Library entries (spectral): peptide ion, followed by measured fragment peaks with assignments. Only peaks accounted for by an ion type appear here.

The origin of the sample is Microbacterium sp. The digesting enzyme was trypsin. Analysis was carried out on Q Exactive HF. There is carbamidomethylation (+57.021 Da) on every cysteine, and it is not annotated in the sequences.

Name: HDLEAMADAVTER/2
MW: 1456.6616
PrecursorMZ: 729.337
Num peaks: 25
110.072 100 imm(H)
158.093 2 y1-NH3
175.119 25 y1
225.097 2 a2
235.083 3 b2-H2O
253.093 79 b2
304.162 3 y2
348.167 19 b3-H2O
366.177 14 b3
405.211 2 y3
477.214 2 b4-H2O
495.220 13 b4
566.261 9 b5
575.317 23 y5
690.337 4 y6
697.304 2 b6
761.378 12 y7
883.366 2 b8
892.425 18 y8
954.407 2 b9
963.457 28 y9
1074.488 6 y10-H2O
1092.500 27 y10
1205.584 39 y11
1320.608 35 y12
Confidence: very high